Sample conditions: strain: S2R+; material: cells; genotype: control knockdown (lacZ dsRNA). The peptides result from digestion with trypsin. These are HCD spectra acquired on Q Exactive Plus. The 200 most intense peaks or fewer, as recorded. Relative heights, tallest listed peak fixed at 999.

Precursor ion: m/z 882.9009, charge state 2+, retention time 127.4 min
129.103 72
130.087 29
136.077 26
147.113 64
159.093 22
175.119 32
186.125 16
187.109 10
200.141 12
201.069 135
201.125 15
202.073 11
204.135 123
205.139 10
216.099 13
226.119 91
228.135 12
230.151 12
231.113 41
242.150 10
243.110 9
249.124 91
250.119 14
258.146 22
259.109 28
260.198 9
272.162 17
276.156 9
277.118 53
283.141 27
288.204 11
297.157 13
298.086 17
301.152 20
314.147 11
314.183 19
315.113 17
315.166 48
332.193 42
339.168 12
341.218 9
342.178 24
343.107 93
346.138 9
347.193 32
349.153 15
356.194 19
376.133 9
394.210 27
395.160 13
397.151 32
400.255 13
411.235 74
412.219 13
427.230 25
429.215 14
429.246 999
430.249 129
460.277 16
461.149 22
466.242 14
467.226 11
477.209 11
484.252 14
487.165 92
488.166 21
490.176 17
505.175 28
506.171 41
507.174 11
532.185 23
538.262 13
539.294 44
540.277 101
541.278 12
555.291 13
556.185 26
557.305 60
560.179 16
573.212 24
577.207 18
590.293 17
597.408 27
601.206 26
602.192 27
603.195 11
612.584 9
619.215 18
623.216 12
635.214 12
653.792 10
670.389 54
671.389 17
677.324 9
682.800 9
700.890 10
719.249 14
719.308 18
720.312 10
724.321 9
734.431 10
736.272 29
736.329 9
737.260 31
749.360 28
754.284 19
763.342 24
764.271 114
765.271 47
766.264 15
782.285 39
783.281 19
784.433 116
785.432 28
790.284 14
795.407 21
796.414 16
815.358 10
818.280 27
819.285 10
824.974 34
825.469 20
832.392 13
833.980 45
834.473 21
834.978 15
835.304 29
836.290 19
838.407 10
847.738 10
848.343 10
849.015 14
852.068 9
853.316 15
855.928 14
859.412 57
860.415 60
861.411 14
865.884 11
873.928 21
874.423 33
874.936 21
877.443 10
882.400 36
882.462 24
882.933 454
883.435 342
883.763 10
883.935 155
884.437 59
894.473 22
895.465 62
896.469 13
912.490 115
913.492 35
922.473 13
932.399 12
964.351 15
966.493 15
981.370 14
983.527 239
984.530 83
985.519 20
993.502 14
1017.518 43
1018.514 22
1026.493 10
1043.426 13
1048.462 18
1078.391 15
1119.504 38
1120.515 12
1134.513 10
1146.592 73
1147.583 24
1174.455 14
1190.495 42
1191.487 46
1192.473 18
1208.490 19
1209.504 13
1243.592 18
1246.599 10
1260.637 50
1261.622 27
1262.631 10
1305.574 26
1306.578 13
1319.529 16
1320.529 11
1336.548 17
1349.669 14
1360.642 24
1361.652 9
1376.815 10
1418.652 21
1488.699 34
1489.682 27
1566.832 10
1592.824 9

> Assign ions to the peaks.
y_1 +K	147.113
y_2 +G	204.135
y_3 +Q	332.193
y_4 +P	429.246
y_5 +Q	557.305
y_6 +L	670.389
y_7 +N	784.433
y_8 +Q	912.490
y_9 +A	983.527
y_10 +Y	1146.592
y_11 +N	1260.637
y_12 +C[+125.0477]	1488.699
b_2 +EF	277.118
b_3 +C[+125.0477]	505.175
b_4 +N	619.215
b_5 +Y	782.285
b_6 +A	853.316
b_7 +Q	981.370
y_1-H2O	129.103
y_1-NH3	130.087
y_2-H2O	186.125
y_2-NH3	187.109
y_3-H2O	314.183
y_3-NH3	315.166
y_4-H2O	411.235
y_4-NH3	412.219
y_5-NH3	540.277
y_8-NH3	895.465
y_9-NH3	966.493
b_2-H2O	259.109
b_3-H2O	487.165
b_4-H2O	601.206
b_4-NH3	602.192
b_5-H2O	764.271
b_6-H2O	835.304
b_6-NH3	836.290
b_7-NH3	964.351
b_8-NH3	1078.391
b_9-H2O	1190.495
b_9-NH3	1191.487
b_10-NH3	1319.529
a_2	249.124
a_5	754.284
internal NL-CO	200.141
internal QP	226.119
internal NL	228.135
internal LQ	242.150
internal QN	243.110
internal PQG	283.141
internal AQN	314.147
internal C[+125.0477]N-CO	315.113
internal C[+125.0477]N	343.107
internal NYA	349.153
internal QNL	356.194
internal FC[+125.0477]	376.133
internal AQNL	427.230
internal NYAQ	477.209
internal QNLQ	484.252
internal FC[+125.0477]N	490.176
internal C[+125.0477]NY	506.171
internal C[+125.0477]NYA	577.207
imm(Y)	136.077
y_2 M+1	205.139
y_4 M+1	430.249
b_3-H2O M+1	488.166
internal C[+125.0477]NY M+1	507.174
y_5-NH3 M+1	541.278
b_4-NH3 M+1	603.195
y_6 M+1	671.389
b_5-H2O M+1	765.271
y_7 M+1	785.432
y_8-NH3 M+1	896.469
y_8 M+1	913.492
y_9 M+1	984.530
b_10-NH3 M+1	1320.529

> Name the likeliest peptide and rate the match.
EFC[+125.0477]NYAQNLQPQGK
Estimated confidence: very strong, 99%

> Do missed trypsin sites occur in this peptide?
No, none.

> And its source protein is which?
Serine/threonine-protein phosphatase 4 regulatory subunit 3 (flfl, Q9VFS5), residues 341 to 354.